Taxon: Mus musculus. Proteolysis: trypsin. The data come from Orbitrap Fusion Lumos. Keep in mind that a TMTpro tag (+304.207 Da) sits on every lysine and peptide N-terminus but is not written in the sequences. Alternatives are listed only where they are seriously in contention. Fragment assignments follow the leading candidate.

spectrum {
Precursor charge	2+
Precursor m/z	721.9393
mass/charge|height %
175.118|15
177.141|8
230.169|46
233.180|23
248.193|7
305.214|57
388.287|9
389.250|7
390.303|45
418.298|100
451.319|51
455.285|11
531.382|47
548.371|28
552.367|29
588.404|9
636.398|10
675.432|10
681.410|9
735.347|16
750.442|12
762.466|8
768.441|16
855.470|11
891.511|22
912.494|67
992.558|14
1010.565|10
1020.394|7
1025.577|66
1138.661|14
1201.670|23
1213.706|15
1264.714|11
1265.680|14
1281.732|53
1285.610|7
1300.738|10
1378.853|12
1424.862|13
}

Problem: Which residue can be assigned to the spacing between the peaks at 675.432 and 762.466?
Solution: Between the peaks lies a gap of 87.034, matching serine (S), for which the residue mass is 87.032.

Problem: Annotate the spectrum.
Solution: 451.319 [y1], 552.367 [y2], 681.410 [y3], 768.441 [y4], 855.470 [y5], 912.494 [y6], 1025.577 [y7], 418.298 [b1], 531.382 [b2], 588.404 [b3], 675.432 [b4], 762.466 [b5], 891.511 [b6], 992.558 [b7], 390.303 [a1], 305.214 [tag ion]

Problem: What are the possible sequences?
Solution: IIGSSETK (99%)

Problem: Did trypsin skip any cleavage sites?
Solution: None were missed.

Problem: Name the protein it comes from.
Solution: LIM domain only 7 (Lmo7, F6VG99), residues 1025 to 1032.

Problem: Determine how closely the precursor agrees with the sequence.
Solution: The calculated m/z equals 721.9391; accordingly, the error equals +0.2 ppm.